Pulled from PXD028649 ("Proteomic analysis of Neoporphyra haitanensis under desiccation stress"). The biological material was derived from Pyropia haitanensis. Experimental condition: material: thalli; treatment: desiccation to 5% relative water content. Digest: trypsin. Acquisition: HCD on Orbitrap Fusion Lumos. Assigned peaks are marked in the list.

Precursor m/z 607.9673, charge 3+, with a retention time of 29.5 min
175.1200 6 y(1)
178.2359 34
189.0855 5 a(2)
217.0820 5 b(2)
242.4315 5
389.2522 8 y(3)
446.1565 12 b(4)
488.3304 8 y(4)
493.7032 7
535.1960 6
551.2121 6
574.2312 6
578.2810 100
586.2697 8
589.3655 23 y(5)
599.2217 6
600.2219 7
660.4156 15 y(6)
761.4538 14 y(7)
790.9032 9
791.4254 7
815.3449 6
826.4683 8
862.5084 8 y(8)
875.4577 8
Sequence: DTNDIAGDGTTTATVLTR
Reliability: 90%
Chemical formula: C73H124N22O32; Theoretical neutral mass: 1820.8752 Da; Precursor mass error: +2.7 ppm; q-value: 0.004; Neutral mass: 1820.880 Da